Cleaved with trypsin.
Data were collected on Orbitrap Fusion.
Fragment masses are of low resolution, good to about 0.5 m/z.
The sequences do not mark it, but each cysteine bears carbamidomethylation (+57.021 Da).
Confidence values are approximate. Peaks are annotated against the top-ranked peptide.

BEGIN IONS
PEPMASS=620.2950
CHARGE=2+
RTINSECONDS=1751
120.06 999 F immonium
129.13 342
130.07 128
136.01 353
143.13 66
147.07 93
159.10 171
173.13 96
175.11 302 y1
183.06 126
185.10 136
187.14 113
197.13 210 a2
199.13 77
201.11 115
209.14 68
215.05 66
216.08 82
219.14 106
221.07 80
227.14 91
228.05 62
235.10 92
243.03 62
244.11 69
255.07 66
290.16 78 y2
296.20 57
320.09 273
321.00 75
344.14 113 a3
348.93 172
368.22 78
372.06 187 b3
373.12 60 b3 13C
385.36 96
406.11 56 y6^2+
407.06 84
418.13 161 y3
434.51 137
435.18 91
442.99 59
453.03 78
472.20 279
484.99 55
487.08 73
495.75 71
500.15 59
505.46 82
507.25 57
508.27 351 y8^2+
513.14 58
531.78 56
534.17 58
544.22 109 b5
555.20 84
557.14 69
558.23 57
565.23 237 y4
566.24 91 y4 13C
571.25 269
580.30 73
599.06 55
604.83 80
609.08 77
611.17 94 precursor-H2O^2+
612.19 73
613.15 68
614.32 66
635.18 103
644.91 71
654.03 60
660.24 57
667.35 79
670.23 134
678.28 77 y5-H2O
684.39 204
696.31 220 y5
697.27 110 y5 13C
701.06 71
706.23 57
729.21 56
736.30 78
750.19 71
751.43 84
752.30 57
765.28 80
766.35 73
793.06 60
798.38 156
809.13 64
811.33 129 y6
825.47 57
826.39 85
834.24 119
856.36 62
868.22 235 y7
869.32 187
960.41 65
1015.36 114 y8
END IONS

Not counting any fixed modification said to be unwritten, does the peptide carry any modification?
Yes, list cyclisation to pyroglutamate on the N-terminus.

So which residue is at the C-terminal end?
Residue: arginine (R).

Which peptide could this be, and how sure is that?
(-17.03)-QIFGDMFKDR (prob. 0.99)